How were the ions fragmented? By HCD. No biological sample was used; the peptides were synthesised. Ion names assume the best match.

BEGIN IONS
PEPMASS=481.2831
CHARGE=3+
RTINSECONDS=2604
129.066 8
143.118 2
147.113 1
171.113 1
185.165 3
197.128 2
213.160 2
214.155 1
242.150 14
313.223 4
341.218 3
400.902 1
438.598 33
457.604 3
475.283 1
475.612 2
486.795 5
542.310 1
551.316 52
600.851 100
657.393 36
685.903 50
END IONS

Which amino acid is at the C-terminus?
Residue: lysine (K).

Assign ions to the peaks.
y1 147.11; y8^2 486.80; y9^2 551.32; y10^2 600.85; y10^3 400.90; y11^2 657.39; y11^3 438.60; y12^2 685.90; y12^3 457.60; b2 129.07; b3 242.15; b4 341.22; y9-H2O^2 542.31; a3 214.16; a4 313.22; precursor-H2O^3 475.28; precursor-NH3^3 475.61; internal-GL-CO 143.12; internal-GL 171.11; internal-LV-CO 185.17; internal-LV 213.16

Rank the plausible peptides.
AGLVENVRTLLEK, probability 99%